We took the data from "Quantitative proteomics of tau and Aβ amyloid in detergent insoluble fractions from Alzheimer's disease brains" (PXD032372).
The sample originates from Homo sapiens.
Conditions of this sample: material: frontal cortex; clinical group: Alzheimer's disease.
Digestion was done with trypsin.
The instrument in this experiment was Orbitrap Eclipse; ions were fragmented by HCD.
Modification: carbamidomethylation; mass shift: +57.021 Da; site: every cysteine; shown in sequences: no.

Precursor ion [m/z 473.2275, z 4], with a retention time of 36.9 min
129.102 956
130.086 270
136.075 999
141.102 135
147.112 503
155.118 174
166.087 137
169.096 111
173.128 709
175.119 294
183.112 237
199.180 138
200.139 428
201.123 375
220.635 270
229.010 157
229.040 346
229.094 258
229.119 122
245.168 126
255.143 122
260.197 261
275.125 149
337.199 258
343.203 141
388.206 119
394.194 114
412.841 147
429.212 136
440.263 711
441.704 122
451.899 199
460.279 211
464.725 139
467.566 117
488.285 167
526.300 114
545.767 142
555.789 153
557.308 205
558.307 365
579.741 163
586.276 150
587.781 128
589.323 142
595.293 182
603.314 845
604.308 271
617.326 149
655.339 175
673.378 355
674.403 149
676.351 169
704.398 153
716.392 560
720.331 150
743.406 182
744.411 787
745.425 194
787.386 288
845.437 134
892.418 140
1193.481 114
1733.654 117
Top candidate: HHIIGDNPNSSDYPAPR - 99%
Modified residues: none
Monoisotopic mass: 1888.8816 Da
Precursor mass error: -0.4 ppm
Intensity explained: 29%
Backbone bonds with an ion: 9 of 16
Organism: Homo sapiens
Order not shown by the fragments: I4-G5, D6-N7, P8-N9, S10-D12, A15-P16
Fragment ions:
136.08 → immonium Y
603.31 → y5
440.26 → y4
558.31 → b5
175.12 → y1
787.39 → b7
220.64 → y4(2+)
655.34 → b6-H2O
275.13 → b2
343.20 → y3
892.42 → y8
429.21 → YPAP internal
255.14 → y2-NH3
388.21 → b3
394.19 → b7(2+)